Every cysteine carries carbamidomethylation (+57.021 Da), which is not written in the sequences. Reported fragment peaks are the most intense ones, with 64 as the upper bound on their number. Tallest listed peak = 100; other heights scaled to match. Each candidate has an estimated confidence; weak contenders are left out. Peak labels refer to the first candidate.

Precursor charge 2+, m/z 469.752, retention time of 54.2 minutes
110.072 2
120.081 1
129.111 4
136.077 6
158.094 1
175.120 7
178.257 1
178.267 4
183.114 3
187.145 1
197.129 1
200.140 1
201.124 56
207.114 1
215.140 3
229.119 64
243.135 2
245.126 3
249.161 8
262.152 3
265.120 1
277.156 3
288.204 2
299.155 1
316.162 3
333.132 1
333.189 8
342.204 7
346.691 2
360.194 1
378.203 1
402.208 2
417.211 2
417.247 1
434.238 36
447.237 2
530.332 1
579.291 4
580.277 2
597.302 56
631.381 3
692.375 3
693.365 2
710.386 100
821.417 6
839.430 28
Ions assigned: {"y1": 175.120, "y2": 262.152, "y3": 333.189, "y4": 434.238, "y5": 597.302, "y5^2+": 299.155, "y6": 710.386, "y7": 839.430, "b2": 229.119, "b3": 342.204, "y1-NH3": 158.094, "y2-NH3": 245.126, "y3-NH3": 316.162, "y4-NH3": 417.211, "y5-H2O": 579.291, "y5-NH3": 580.277, "y6-H2O": 692.375, "y6-NH3": 693.365, "y6-H2O^2+": 346.691, "y7-H2O": 821.417, "a2": 201.124, "int(EL-CO)": 215.140, "int(EL)": 243.135, "int(LY-CO)": 249.161, "int(YT)": 265.120, "int(LY)": 277.156, "int(LYT-H2O)": 360.194, "int(LYT)": 378.203, "immonium Y": 136.077}
What it could be:
* VELYTASR	very strong
Intensity explained: 93% | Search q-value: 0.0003 | Protein: Hypothetical conserved protein (RHE_CH03634, Q2K447) | Residues: 188-195 | Stretches of unproven order: none

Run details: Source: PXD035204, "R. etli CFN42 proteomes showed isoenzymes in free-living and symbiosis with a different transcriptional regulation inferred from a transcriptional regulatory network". The biological source of the sample is Rhizobium etli CFN 42. Sample conditions: strain: CFN42; material: bacteroids from root nodules; setting: symbiosis with Phaseolus vulgaris; time: 18 days post-inoculation. Digest: trypsin. These are HCD spectra acquired on LTQ.